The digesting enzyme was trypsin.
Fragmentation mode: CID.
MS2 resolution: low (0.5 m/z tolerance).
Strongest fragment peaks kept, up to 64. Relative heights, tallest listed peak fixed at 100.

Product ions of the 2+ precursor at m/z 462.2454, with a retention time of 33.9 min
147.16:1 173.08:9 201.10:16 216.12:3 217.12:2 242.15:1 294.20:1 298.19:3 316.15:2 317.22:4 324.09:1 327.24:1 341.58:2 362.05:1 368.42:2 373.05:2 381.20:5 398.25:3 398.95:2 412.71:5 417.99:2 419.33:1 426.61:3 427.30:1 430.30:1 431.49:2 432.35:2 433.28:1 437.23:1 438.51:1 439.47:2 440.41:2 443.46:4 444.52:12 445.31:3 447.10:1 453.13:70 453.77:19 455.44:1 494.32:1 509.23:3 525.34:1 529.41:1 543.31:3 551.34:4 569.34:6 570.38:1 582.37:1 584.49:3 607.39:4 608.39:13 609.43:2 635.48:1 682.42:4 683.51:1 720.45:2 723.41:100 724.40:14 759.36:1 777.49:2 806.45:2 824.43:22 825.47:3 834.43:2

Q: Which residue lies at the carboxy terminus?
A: K, that is, lysine.

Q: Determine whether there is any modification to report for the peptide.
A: None.

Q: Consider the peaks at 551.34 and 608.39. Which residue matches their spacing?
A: A gap of 57.05 fits glycine (G), residue mass 57.02.

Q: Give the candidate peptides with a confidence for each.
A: VTDGGISFK (confidence 99%)

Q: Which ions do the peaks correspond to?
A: y7 at 723.41 | prec-H2O(2+) at 453.13 | y8 at 824.43 | b2 at 201.10 | y7+i at 724.40 | y6 at 608.39 | a2 at 173.08 | y8(2+) at 412.71 | y3 at 381.20 | y5 at 551.34 | y8+i at 825.47 | b3-H2O at 298.19 | b6 at 543.31 | b8 at 777.49 | y6+i at 609.43

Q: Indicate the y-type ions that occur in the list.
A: y3, y5, y6, y7 and y8.

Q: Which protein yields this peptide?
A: ATP-binding cassette, subfamily B (SAMN02745229_02420, A0A1M5ZM49, Butyrivibrio fibrisolvens), residues 353 to 361.